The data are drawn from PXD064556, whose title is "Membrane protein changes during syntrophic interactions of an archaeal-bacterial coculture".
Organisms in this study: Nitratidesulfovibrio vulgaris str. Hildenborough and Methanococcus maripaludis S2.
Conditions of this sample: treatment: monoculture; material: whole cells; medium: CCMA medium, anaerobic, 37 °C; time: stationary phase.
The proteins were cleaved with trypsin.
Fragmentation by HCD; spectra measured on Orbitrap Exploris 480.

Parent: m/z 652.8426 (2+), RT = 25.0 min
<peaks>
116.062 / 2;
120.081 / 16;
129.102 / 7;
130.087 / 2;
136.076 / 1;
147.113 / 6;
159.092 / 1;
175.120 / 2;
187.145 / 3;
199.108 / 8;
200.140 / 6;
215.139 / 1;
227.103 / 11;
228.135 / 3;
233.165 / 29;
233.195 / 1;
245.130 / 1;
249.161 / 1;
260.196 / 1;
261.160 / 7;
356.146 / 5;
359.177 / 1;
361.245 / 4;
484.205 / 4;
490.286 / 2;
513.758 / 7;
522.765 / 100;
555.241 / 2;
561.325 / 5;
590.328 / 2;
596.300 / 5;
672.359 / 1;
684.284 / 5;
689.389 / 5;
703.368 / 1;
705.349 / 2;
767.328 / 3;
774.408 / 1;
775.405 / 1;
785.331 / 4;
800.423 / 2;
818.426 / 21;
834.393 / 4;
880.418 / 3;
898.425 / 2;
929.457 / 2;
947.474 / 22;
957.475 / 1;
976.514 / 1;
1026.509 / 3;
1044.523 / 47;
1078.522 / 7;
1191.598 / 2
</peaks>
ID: LFPEEQAETLK
Confidence: 50%
Close rivals: LFPEEQAETIK 50%
Neutral mass: 1303.671 Da
Peak identities under the best match: immonium F = 120.08; y1-H2O = 129.10; y1-NH3 = 130.09; y1 = 147.11; int(TL-CO) = 187.15; int(PE-CO) = 199.11; int(TL) = 215.14; int(PE) = 227.10; a2 = 233.17; int(FP) = 245.13; y2 = 260.20; b2 = 261.16; int(PEE) = 356.15; y3 = 361.25; int(PEEQ) = 484.21; y4 = 490.29; y9-H2O++ = 513.76; y9++ = 522.77; int(PEEQA) = 555.24; y5 = 561.33; y10++ = 596.30; y6-NH3 = 672.36; int(PEEQAE) = 684.28; y6 = 689.39; y7-H2O = 800.42; y7 = 818.43; y8-H2O = 929.46; y8 = 947.47; y9-H2O = 1026.51; y9 = 1044.52; y10 = 1191.60